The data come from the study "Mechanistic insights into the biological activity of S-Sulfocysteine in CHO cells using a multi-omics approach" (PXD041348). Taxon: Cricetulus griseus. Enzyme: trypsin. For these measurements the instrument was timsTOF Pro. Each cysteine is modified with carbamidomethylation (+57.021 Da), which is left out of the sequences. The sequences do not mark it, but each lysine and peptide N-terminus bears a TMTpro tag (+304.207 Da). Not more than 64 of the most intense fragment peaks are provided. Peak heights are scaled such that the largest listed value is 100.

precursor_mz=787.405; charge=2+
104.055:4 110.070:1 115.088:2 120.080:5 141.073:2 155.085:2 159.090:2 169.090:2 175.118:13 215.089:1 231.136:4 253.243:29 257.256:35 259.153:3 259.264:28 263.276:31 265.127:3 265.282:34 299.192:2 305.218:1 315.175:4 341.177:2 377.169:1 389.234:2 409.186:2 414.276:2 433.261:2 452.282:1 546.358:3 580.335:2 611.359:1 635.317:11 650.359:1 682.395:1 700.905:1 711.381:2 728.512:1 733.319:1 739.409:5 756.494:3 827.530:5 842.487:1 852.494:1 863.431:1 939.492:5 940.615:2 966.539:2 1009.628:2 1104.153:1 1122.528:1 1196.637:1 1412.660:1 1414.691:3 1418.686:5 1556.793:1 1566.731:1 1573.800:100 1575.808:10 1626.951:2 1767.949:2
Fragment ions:
  175.118 y1 +R
  635.317 y5
  863.431 y7 +LD
  1122.528 y10 +GAM
  452.282 b1 +F
  580.335 b3 +GA
  711.381 b4 +M
  939.492 b6 +LD
  733.319 y6-NH3
  1573.800 parent
  120.080 imm. F
Candidate: FGAMLDMLTDR
Posterior probability: 90%
PTMs: only the fixed ones
Elemental formula: C62[13C]7H113N15[15N]2O20S2
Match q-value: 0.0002
Stretches of unproven order: G2-A3, L5-D6, M7-D10